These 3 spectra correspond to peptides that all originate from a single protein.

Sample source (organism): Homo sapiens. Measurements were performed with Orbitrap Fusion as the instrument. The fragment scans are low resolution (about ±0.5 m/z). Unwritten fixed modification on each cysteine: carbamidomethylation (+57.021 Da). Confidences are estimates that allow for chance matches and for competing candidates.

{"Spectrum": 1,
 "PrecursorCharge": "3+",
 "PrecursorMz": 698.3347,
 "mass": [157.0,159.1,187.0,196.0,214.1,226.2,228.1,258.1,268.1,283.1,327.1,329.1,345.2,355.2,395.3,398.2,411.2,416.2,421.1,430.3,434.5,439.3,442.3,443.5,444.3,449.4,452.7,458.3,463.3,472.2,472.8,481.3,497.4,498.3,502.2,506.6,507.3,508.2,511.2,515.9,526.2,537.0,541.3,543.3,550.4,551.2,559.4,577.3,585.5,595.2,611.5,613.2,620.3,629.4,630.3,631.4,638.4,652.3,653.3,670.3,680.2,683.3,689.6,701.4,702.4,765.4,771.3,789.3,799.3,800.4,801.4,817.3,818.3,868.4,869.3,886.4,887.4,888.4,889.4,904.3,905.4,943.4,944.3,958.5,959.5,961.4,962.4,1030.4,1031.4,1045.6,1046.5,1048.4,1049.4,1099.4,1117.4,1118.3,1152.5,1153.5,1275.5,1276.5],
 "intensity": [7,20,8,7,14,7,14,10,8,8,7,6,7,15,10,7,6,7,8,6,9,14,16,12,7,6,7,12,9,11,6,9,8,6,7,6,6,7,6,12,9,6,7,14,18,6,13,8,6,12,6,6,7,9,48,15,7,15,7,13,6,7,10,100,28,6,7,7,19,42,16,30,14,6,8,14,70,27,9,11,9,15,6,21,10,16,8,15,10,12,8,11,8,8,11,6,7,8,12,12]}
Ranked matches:
#1 EATHSSGFSGSSASVASTSSIK(+8) (0.99)
Fragment matches: 268.1: y2 | 355.2: y3 | 442.3: y4 | 543.3: y5 | 630.3: y6 | 701.4: y7 | 800.4: y8 | 887.4: y9 | 958.5: y10 | 1045.6: y11 | 526.2: b5 | 613.2: b6 | 670.3: b7 | 817.3: b8 | 904.3: b9 | 452.7: b9++ | 961.4: b10 | 481.3: b10++ | 1048.4: b11 | 683.3: y7-H2O | 421.1: b4-H2O | 508.2: b5-H2O | 652.3: b7-H2O | 799.3: b8-H2O | 886.4: b9-H2O | 943.4: b10-H2O | 1030.4: b11-H2O | 515.9: b11-H2O++ | 1117.4: b12-H2O | 559.4: b12-H2O++ | 1275.5: b14-H2O | 411.2: a4 | 631.4: y6 isotope | 653.3: b7-H2O isotope | 702.4: y7 isotope | 801.4: y8 isotope | 818.3: b8 isotope | 888.4: y9 isotope | 944.3: b10-H2O isotope | 959.5: y10 isotope | 962.4: b10 isotope | 1031.4: b11-H2O isotope | 1046.5: y11 isotope | 1049.4: b11 isotope | 1118.3: b12-H2O isotope

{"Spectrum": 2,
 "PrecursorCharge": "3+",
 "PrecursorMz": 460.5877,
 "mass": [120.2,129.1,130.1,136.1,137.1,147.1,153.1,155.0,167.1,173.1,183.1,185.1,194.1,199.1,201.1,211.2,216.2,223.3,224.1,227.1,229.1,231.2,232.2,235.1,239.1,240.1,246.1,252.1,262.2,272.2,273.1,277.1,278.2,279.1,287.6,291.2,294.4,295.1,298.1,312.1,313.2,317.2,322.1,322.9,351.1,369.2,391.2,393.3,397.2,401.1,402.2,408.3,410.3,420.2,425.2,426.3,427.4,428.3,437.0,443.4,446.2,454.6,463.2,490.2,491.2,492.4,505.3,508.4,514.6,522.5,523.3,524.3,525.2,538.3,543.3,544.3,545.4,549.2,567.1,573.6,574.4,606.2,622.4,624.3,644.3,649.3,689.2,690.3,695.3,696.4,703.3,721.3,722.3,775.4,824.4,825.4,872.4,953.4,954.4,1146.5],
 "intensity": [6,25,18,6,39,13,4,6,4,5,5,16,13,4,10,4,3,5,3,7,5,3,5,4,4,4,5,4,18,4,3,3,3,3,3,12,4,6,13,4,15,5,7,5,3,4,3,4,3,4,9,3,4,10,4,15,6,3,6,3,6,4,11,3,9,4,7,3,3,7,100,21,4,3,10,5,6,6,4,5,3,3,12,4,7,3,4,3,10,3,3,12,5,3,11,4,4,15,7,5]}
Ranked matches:
#1 K(+8)PGK(+8)EEGDPLQR(+10) (0.99)
Fragment matches: 185.1: y1 | 313.2: y2 | 426.3: y3 | 523.3: y4 | 262.2: y4++ | 695.3: y6 | 824.4: y7 | 953.4: y8 | 545.4: y9++ | 1146.5: y10 | 622.4: y11++ | 291.2: b3 | 167.1: y1-H2O | 295.1: y2-H2O | 408.3: y3-H2O | 505.3: y4-H2O | 538.3: b5-H2O | 420.2: b8-H2O++ | 524.3: y4 isotope | 696.4: y6 isotope | 825.4: y7 isotope

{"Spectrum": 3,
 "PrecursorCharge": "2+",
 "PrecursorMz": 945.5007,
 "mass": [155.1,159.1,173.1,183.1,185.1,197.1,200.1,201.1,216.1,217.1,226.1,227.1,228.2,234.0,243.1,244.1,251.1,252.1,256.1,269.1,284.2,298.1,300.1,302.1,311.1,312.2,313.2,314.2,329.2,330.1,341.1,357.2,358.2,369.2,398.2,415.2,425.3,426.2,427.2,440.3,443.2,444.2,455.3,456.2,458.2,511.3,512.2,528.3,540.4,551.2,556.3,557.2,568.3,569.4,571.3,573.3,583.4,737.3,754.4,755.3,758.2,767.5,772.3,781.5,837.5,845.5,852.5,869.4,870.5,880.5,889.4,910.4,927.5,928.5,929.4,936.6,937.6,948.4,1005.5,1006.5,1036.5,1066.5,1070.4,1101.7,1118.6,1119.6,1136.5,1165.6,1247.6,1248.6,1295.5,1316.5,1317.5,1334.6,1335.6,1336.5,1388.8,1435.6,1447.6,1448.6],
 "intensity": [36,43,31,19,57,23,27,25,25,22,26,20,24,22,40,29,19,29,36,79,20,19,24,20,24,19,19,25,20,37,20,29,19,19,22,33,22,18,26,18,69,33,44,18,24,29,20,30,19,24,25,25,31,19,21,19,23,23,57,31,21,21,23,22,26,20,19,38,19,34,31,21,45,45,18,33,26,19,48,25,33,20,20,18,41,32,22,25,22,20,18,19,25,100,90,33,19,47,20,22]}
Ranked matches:
#1 LSQNISELK(+8)DGELWNK(+8) (0.99)
Fragment matches: 155.1: y1 | 269.1: y2 | 455.3: y3 | 568.3: y4 | 754.4: y6 | 869.4: y7 | 1005.5: y8 | 1118.6: y9 | 1247.6: y10 | 1334.6: y11 | 1447.6: y12 | 781.5: y13++ | 845.5: y14++ | 889.4: y15++ | 329.2: b3 | 443.2: b4 | 556.3: b5 | 772.3: b7 | 1136.5: b10 | 1435.6: b13 | 251.1: y2-H2O | 252.1: y2-NH3 | 737.3: y6-NH3 | 183.1: b2-H2O | 311.1: b3-H2O | 425.3: b4-H2O | 173.1: a2 | 415.2: a4 | 528.3: a5 | 1165.6: a11 | 936.6: precursor-H2O++ | 159.1: immonium W | 456.2: y3 isotope | 755.3: y6 isotope | 870.5: y7 isotope | 1006.5: y8 isotope | 1119.6: y9 isotope | 1248.6: y10 isotope | 1335.6: y11 isotope | 1448.6: y12 isotope

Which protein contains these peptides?
Mitotic checkpoint serine/threonine-protein kinase BUB1 beta (BUB1B, O60566).

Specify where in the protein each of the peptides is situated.
KPGKEEGDPLQR (370-381), EATHSSGFSGSSASVASTSSIK (678-699), LSQNISELKDGELWNK (980-995).

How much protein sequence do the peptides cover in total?
50/1050 residues (5%).